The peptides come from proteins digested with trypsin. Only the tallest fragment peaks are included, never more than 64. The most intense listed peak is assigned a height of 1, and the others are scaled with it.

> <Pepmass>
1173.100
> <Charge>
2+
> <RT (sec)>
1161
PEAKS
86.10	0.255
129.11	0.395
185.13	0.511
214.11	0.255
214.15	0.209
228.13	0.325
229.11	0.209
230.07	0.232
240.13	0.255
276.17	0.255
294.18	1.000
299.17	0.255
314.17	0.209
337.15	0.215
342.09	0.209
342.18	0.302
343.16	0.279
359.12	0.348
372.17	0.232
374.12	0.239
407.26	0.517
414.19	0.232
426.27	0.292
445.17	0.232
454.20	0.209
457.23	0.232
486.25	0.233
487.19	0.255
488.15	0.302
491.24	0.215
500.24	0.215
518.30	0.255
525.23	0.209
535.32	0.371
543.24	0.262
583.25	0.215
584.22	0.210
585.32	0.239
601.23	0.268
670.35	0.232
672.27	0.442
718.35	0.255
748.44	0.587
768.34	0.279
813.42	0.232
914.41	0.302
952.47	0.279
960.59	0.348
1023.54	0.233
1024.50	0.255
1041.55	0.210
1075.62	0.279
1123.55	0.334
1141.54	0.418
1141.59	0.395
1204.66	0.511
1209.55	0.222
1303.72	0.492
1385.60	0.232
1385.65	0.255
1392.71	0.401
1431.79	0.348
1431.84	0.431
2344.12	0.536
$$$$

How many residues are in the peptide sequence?
Its length is 20 residues.

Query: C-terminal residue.
K, that is, lysine.

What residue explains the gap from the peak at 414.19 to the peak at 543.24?
A residue mass of 129.04, that of glutamate (E), matches the observed gap of 129.05.

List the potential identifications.
* ALNDEELEKVEDLVNVQIFK (almost certain)

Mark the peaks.
294.18,y2
748.44,y6
407.26,y3
185.13,b2
1204.66,y10
1303.72,y11
672.27,b6
1431.84,y12
1141.59,b10
535.32,y4
359.12,int(NDE)
960.59,y8
1123.55,b10-H2O
228.13,int(LN)
914.41,b8
768.34,b7-NH3
1075.62,y9
543.24,b5
276.17,y2-H2O
299.17,b3
518.30,y4-NH3
1024.50,b9-H2O
1385.65,b12
374.12,int(DEE)
414.19,b4
525.23,b5-H2O